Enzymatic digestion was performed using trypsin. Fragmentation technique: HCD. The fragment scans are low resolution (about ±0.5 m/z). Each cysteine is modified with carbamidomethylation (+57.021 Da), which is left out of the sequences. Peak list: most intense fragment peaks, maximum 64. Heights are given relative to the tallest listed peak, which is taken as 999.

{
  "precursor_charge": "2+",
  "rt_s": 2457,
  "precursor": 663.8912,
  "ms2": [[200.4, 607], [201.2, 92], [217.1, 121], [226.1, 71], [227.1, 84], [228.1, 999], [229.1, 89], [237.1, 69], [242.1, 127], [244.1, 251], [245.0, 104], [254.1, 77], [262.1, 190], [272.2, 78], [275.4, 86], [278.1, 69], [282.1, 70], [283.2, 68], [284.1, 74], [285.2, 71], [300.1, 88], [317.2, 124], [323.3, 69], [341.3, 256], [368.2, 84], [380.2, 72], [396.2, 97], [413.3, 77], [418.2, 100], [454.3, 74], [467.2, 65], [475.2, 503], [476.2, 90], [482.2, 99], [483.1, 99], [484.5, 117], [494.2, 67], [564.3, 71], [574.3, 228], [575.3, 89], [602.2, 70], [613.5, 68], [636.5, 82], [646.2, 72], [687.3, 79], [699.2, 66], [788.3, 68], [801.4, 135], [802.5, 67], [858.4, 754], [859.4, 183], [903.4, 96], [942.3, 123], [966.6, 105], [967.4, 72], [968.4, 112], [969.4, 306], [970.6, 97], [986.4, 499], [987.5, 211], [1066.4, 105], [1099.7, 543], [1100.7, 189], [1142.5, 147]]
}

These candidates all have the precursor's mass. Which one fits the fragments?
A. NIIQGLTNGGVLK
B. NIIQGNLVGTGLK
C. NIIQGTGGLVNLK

NIIQGNLVGTGLK, candidate B.

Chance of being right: 99%
Matched peaks: 228.1 b2, 242.1 y2-18, 300.1 y3-17, 317.2 y3, 341.3 b3, 418.2 y4, 475.2 y5, 476.2 y5 iso1, 574.3 y6, 575.3 y6 iso1, 687.3 y7, 801.4 y8, 802.5 y8 iso1, 858.4 y9, 859.4 y9 iso1, 986.4 y10, 987.5 y10 iso1, 1099.7 y11, 1100.7 y11 iso1